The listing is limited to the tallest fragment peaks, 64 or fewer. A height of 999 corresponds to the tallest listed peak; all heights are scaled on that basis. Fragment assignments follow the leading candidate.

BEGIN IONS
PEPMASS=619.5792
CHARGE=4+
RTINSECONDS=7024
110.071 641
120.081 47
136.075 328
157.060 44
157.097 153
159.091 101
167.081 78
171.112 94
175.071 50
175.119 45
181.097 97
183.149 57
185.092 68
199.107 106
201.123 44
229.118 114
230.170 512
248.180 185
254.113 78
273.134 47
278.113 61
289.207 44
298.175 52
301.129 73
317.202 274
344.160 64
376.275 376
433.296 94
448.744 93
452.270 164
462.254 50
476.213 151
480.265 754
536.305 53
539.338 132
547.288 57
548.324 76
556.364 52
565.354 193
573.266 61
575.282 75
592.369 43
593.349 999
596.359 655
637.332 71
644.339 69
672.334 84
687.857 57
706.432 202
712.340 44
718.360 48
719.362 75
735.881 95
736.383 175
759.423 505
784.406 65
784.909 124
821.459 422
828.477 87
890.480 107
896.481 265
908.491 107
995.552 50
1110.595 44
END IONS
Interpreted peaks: y(1) 376.275, y(2) 539.338, y(3) 596.359, y(4) 759.423, y(5) 896.481, y(5)^2+ 448.744, y(6) 995.552, y(10)^2+ 735.881, y(11)^2+ 784.406, b(1) 317.202, b(2) 480.265, b(3) 593.349, b(4) 706.432, b(5) 821.459, b(6) 908.491, b(2)-H2O 462.254, b(6)-H2O 890.480, a(1) 289.207, a(2) 452.270, a(3) 565.354, internal SP-CO 157.097, internal SP-H2O 167.081, internal PT-CO 171.112, internal PT-H2O 181.097, internal SP 185.092, internal PT 199.107, internal ID-CO 201.123, internal ID 229.118, internal HY-CO 273.134, internal YN 278.113, internal HY 301.129, internal PTYN 476.213, internal PPTYN 573.266, internal PTYNV 575.282, internal PPTYNV 672.334, internal PTYNVH 712.340, Imm-H 110.071, Imm-Y 136.075, cleaved tag 230.170
Putative IDs:
- [TMT6plex]-SYLIDSPPTYNVHYGYK[TMT6plex], 99%
Modified residues: a TMT 6/10/11-plex tag on the N-terminus and a TMT 6/10/11-plex tag on K17 | Formula: C111[13C]8H173N23[15N]2O32 | Monoisotopic mass: 2474.2888 Da | Bond coverage: 13 of 16 | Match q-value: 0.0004

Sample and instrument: Sample from Mus musculus. Conditions of this sample: material: primary lung fibroblasts; tmt channels: control, hypoosmotic, hyperosmotic, low temperature, high temperature (duplicates) mixed in one run. Proteolysis was carried out with trypsin. The peptide ions were fragmented by HCD; the mass spectrometer was Q Exactive.